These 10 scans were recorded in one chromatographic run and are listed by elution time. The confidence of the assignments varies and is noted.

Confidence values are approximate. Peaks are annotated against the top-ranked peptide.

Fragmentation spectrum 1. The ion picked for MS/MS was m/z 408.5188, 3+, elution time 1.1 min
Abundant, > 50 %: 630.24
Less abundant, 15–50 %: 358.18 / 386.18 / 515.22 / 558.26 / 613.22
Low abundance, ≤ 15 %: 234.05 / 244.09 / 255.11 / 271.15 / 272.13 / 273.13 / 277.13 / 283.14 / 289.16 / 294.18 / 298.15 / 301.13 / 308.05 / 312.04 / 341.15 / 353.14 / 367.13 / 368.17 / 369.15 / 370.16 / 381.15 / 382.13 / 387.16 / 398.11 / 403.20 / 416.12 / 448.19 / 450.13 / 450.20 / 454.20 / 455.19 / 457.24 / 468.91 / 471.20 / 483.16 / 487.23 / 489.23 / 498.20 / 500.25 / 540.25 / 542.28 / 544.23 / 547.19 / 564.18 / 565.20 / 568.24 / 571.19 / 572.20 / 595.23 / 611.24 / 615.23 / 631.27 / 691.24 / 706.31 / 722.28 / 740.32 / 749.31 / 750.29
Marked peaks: 244.09 -> internal-NE | 255.11 -> b2-NH3 | 272.13 -> b2 | 273.13 -> internal-HY-CO | 294.18 -> y2 | 301.13 -> internal-HY | 358.18 -> a3 | 368.17 -> b3-H2O | 369.15 -> b3-NH3 | 382.13 -> internal-EDH | 386.18 -> b3 | 448.19 -> internal-HYF | 457.24 -> y3 | 487.23 -> a4 | 498.20 -> b4-NH3 | 515.22 -> b4 | 613.22 -> b5-NH3 | 630.24 -> b5 | 750.29 -> b6-NH3
Proposed sequence: RDNEDHYFK
Confidence: near certain, 99%
Bond coverage: 6 of 8
Stretches of unproven order: R1-D2, F8-K9

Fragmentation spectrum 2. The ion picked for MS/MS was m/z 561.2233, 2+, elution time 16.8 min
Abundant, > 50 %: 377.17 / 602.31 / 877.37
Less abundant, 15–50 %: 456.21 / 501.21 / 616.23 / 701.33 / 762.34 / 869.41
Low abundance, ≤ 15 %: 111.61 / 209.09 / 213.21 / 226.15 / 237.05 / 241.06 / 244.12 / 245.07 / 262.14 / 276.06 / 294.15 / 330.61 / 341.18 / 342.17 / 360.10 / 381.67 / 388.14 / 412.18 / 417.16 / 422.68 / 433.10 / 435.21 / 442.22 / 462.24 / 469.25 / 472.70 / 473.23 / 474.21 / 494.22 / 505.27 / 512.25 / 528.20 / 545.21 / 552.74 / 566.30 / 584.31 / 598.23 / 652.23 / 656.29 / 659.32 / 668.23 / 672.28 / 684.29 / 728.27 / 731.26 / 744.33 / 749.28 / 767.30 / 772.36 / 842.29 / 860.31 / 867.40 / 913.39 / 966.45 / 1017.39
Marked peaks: 245.07 -> b2 | 262.14 -> y2 | 276.06 -> internal-DC(cam) | 341.18 -> internal-PKD | 360.10 -> b3 | 377.17 -> y3 | 381.67 -> y6^2 | 456.21 -> internal-PKDD | 501.21 -> internal-DC(cam)PK | 505.27 -> y4 | 584.31 -> y5-H2O | 602.31 -> y5 | 728.27 -> b6-NH3 | 744.33 -> y6-H2O | 762.34 -> y6 | 842.29 -> b7-H2O | 860.31 -> b7 | 877.37 -> y7
Proposed sequence: DEDC(cam)PKDDK
Confidence: near certain, 99%
Bond coverage: 6 of 8
Stretches of unproven order: D1-E2, D8-K9

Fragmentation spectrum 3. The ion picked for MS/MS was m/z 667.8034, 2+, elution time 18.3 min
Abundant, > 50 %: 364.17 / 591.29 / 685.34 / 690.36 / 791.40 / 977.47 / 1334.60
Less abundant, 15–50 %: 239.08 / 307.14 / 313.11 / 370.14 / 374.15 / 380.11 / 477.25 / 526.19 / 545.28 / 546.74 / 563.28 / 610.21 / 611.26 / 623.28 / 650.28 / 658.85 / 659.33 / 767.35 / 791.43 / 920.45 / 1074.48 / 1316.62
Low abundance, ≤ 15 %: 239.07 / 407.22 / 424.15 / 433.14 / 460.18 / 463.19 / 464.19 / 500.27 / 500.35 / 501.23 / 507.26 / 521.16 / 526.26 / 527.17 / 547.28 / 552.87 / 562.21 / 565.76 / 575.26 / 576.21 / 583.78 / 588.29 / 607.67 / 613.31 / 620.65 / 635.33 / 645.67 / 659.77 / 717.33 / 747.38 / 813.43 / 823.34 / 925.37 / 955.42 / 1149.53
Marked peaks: 307.14 -> y2 | 364.17 -> y3 | 477.25 -> y4 | 526.19 -> b6-H2O | 527.17 -> b6-NH3 | 565.76 -> y11-H2O^2 | 591.29 -> y5 | 623.28 -> y12-H2O^2 | 690.36 -> y6 | 791.40 -> y7 | 920.45 -> y8 | 977.47 -> y9 | 1074.48 -> y10-NH3 | 1334.60 -> prec
Proposed sequence: ADGNGETVNIGC(cam)K
Confidence: near certain, 99%
Bond coverage: 8 of 12
Stretches of unproven order: A1-N4, C12-K13

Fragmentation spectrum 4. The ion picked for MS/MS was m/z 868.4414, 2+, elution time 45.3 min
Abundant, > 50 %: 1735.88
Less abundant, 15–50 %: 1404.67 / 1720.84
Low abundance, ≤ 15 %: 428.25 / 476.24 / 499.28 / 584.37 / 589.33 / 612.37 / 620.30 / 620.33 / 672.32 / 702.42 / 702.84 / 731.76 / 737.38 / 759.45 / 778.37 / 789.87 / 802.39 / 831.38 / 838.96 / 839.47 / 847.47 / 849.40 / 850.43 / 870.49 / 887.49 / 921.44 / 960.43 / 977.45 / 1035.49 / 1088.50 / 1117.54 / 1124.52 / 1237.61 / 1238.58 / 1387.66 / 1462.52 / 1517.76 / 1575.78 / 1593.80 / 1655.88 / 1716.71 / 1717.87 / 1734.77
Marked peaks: 428.25 -> b4 | 499.28 -> b5 | 584.37 -> a6 | 612.37 -> b6 | 620.33 -> y6 | 759.45 -> b7 | 831.38 -> y8-H2O | 849.40 -> y8 | 887.49 -> b8 | 960.43 -> y9-NH3 | 977.45 -> y9 | 1124.52 -> y10 | 1237.61 -> y11 | 1735.88 -> prec
Proposed sequence: KIDAAIFQNDGTDVTK
Confidence: very likely, 90%
Bond coverage: 6 of 15
Stretches of unproven order: K1-A4, N9-D10, G11-K16

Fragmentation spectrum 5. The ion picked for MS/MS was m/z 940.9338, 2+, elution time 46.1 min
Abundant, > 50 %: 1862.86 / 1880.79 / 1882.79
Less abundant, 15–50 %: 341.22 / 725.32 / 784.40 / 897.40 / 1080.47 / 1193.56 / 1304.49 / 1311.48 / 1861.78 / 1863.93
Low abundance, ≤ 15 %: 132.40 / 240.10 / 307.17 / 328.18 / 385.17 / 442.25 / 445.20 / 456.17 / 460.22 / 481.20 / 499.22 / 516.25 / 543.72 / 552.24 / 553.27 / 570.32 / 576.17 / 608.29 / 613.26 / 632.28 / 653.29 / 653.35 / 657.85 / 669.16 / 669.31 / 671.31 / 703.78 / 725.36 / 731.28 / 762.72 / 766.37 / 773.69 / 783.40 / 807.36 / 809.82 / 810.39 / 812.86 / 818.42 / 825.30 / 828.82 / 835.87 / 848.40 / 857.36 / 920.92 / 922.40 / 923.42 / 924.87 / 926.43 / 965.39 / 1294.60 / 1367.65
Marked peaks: 341.22 -> y3 | 445.20 -> b4 | 499.22 -> b5-NH3 | 783.40 -> b8-H2O | 1080.47 -> y10 | 1193.56 -> y11 | 1294.60 -> y12
Proposed sequence: QQSTAATIDGFTGM(ox)DPPK
Confidence: very likely, 90%
Bond coverage: 5 of 17
Stretches of unproven order: Q1-T4, D9-D15, P16-K18

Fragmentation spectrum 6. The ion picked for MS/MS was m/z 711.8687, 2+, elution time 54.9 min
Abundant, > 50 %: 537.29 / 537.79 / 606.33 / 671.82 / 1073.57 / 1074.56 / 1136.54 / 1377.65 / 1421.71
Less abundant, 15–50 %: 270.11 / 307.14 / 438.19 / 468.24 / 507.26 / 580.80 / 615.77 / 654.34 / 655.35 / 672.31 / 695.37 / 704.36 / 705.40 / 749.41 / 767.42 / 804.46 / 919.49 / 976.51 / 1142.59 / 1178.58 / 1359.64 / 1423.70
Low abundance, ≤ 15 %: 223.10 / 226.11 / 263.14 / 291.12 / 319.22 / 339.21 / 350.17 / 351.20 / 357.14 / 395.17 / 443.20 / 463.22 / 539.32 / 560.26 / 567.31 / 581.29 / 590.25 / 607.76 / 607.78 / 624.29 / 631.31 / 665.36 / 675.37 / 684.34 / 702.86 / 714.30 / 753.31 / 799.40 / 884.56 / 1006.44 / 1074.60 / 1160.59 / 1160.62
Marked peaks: 263.14 -> b2 | 270.11 -> internal-PGD | 307.14 -> y2 | 350.17 -> b3 | 357.14 -> internal-SPGD | 468.24 -> internal-PGDVV | 507.26 -> y4 | 537.29 -> y10^2 | 537.79 -> y10^2+i | 567.31 -> internal-PGDVVV | 580.80 -> y11^2 | 606.33 -> y5 | 702.86 -> prec-H2O^2 | 705.40 -> y6 | 799.40 -> b8-H2O | 804.46 -> y7 | 919.49 -> y8 | 976.51 -> y9 | 1073.57 -> y10 | 1142.59 -> y11-H2O | 1160.59 -> y11
Proposed sequence: VYSPGDVVVLSC(cam)K
Confidence: near certain, 99%
Bond coverage: 9 of 12
Stretches of unproven order: V1-Y2, L10-S11, C12-K13

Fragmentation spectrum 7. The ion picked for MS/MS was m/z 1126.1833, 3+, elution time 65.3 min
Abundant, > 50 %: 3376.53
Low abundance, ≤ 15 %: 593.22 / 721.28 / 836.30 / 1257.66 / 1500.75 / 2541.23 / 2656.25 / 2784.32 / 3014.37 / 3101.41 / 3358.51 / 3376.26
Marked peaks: 593.22 -> b5 | 721.28 -> b7 | 836.30 -> b8 | 1257.66 -> y12 | 1500.75 -> y14 | 2541.23 -> y24 | 2656.25 -> y25 | 2784.32 -> y27 | 3014.37 -> y29 | 3101.41 -> y30 | 3376.53 -> prec
Proposed sequence: FQSDDGADPATEQEVNTAGWGSLNNLGSRPDK
Confidence: toss-up, 60%

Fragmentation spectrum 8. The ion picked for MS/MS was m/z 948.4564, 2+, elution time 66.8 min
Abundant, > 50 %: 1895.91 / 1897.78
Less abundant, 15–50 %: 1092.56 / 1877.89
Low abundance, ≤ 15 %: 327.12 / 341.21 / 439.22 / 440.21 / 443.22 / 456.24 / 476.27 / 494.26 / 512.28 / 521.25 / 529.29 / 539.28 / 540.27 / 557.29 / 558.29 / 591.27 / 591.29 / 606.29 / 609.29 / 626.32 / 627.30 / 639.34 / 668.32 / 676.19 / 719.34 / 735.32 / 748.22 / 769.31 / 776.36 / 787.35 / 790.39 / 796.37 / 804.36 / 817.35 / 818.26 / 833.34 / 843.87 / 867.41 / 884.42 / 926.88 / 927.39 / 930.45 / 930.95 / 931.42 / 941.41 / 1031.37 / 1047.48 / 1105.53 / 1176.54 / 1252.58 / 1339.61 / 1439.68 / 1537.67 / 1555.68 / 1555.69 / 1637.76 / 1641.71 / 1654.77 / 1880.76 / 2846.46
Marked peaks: 341.21 -> b3 | 439.22 -> b4-NH3 | 456.24 -> b4 | 476.27 -> y4 | 539.28 -> b5-H2O | 540.27 -> b5-NH3 | 557.29 -> b5 | 626.32 -> b6-H2O | 627.30 -> b6-NH3 | 639.34 -> y5 | 776.36 -> a7 | 804.36 -> b7 | 884.42 -> y16^2 | 941.41 -> b9-NH3 | 1092.56 -> y10 | 1252.58 -> y11 | 1339.61 -> y12 | 1537.67 -> y14-H2O | 1555.69 -> y14 | 1637.76 -> y15-NH3 | 1654.77 -> y15 | 1895.91 -> prec
Proposed sequence: QLVDTSC(cam)PGDALYSEIK
Confidence: near certain, 99%
Bond coverage: 9 of 16
Stretches of unproven order: P8-L12, S14-K17
Likely also present: TQNVYELQEAGAQGVC(cam)K/2 at m/z 947.95, with 443.22 -> b4 | 591.29 -> y5 | 735.32 -> b6 | 790.39 -> y8 | 1176.54 -> b10

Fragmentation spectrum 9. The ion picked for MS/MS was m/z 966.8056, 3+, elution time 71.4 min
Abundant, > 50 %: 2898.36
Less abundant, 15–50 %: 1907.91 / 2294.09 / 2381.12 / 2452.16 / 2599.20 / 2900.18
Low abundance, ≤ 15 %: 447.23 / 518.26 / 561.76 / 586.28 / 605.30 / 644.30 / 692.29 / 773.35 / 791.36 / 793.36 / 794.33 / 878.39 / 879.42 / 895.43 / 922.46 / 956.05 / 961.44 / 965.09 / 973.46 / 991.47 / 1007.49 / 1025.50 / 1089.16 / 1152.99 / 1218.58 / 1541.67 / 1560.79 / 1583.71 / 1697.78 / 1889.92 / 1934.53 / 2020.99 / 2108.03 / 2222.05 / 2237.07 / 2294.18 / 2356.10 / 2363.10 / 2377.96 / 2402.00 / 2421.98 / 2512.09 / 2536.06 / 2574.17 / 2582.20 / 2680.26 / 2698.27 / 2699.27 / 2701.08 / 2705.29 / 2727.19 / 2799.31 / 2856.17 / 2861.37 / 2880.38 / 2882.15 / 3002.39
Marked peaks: 447.23 -> b4 | 518.26 -> b5 | 561.76 -> y10^2 | 586.28 -> internal-PIIM(ox)D | 605.30 -> b6 | 644.30 -> b7-H2O | 773.35 -> b8-H2O | 791.36 -> b8 | 878.39 -> b9 | 973.46 -> b10-H2O | 991.47 -> b10 | 1007.49 -> y9 | 1697.78 -> y15 | 1889.92 -> y17-H2O | 1907.91 -> y17 | 2020.99 -> y18 | 2108.03 -> y19 | 2237.07 -> y20 | 2294.09 -> y21 | 2363.10 -> y22-H2O | 2381.12 -> y22 | 2452.16 -> y23 | 2599.20 -> y24 | 2680.26 -> y25-H2O | 2698.27 -> y25 | 2799.31 -> y26 | 2898.36 -> prec
Proposed sequence: VTVM(ox)ASGESLPIIM(ox)DTVDSSTGHYTVR
Confidence: near certain, 99%
Bond coverage: 13 of 26
Stretches of unproven order: P11-I12, I13-V17, S19-R27

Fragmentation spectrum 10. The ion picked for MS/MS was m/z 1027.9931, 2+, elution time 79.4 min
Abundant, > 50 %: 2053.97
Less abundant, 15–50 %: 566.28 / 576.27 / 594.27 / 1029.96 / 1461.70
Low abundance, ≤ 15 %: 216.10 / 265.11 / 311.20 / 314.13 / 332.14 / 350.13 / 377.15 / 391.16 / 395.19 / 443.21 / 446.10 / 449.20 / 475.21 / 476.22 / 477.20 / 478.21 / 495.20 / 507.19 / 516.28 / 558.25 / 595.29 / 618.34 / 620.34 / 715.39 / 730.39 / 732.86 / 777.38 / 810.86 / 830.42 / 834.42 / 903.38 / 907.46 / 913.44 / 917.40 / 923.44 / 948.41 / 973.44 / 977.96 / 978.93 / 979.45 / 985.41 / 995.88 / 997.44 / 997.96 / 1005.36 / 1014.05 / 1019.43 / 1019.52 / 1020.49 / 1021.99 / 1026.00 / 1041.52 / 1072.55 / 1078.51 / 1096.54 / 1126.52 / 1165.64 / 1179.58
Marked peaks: 314.13 -> b3-H2O | 332.14 -> b3 | 477.20 -> b4-H2O | 495.20 -> b4 | 566.28 -> a5 | 576.27 -> b5-H2O | 594.27 -> b5 | 618.34 -> y5 | 715.39 -> y6 | 830.42 -> y7 | 1072.55 -> y9 | 1078.51 -> b9-H2O | 1461.70 -> y12
Proposed sequence: ETTYVPYELEDPVAC(cam)LR
Confidence: very likely, 90%
Bond coverage: 7 of 16
Stretches of unproven order: E1-T3, P6-E8, L9-E10, V13-R17

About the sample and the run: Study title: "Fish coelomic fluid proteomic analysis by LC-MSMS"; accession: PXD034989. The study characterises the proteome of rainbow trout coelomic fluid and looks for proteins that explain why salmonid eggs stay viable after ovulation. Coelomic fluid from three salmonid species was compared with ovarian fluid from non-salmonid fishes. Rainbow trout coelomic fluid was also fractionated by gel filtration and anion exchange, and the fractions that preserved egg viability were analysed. The protease here was trypsin. Mass spectrometer used: timsTOF Pro.